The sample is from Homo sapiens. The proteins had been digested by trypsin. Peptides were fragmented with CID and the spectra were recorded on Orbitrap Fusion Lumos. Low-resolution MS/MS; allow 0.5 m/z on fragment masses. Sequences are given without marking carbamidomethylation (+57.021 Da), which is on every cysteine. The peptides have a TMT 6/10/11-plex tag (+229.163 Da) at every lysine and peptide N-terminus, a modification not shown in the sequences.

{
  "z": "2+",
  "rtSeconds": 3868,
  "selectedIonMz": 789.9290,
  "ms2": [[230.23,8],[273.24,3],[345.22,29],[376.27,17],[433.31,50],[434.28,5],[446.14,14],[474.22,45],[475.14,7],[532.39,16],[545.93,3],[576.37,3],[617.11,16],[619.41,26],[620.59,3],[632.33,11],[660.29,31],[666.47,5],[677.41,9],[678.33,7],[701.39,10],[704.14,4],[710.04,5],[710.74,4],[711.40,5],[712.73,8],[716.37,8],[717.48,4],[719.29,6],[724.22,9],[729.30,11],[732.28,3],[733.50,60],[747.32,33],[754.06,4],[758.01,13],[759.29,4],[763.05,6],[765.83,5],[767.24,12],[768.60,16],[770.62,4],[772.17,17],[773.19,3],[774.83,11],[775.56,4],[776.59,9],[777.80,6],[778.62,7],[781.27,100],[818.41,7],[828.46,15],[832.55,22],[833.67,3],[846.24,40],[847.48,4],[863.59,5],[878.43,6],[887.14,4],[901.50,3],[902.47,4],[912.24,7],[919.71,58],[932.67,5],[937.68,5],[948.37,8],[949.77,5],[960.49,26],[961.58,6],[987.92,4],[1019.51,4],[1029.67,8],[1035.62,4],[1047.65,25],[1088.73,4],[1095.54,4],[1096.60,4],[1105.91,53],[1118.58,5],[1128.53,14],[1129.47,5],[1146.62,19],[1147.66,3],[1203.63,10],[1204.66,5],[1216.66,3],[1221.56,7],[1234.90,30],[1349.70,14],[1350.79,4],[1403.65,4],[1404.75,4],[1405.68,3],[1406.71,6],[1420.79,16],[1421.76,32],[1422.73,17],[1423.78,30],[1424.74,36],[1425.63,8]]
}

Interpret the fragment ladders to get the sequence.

Charge 2+ and m/z 789.9290 put the neutral mass of the precursor at 1577.843 Da.

Stepping through the y ions from the C-terminus, beginning from water plus a proton (19.018):
y1 376.27: +357.25 = K(+229.16)
y2 433.31: +57.04 = G
y3 532.39: +99.08 = V
y4 619.41: +87.02 = S
y5 733.50: +114.09 = N
y6 832.55: +99.05 = V
y7 919.71: +87.16 = S
Final y -> MH+: 659.14 = a gap of unknown composition

From the N-terminus, the b series, with one proton (1.007) as its origin:
b1 345.22: +344.21 = D with the terminal +229.16
b2 474.22: +129.00 = E
b3 660.29: +186.07 = W
b4 747.32: +87.03 = S
b6 960.49: +213.17 = maybe G + R, or N + V; order not shown
b7 1047.65: +87.16 = S
b8 1146.62: +98.97 = V
b9 1203.63: +57.01 = G
The whole peptide (MH+ - H2O) lies 357.21 above the last b ion, matching K(+229.16)

The spectrum is assigned to DEWSVNSVGK, calculated mass 1577.846 Da.

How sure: 0.99
Peaks accounted for:
y1: 376.27
y2: 433.31
y3: 532.39
y4: 619.41
y5: 733.50
y6: 832.55
y7: 919.71
b1: 345.22
b2: 474.22
b3: 660.29
b4: 747.32
b6: 960.49
b7: 1047.65
b8: 1146.62
b9: 1203.63
y5-NH3: 716.37
y7-H2O: 901.50
y7-NH3: 902.47
y9-H2O: 1216.66
b4-H2O: 729.30
b5-H2O: 828.46
b8-H2O: 1128.53
a2: 446.14
a3: 632.33
a4: 719.29
a5: 818.41
a7: 1019.51
a8: 1118.58
parent-H2O++: 781.27
y2 isotope: 434.28
b2 isotope: 475.14
y4 isotope: 620.59
y5-NH3 isotope: 717.48
y6 isotope: 833.67
b6 isotope: 961.58
b8 isotope: 1147.66
b9 isotope: 1204.66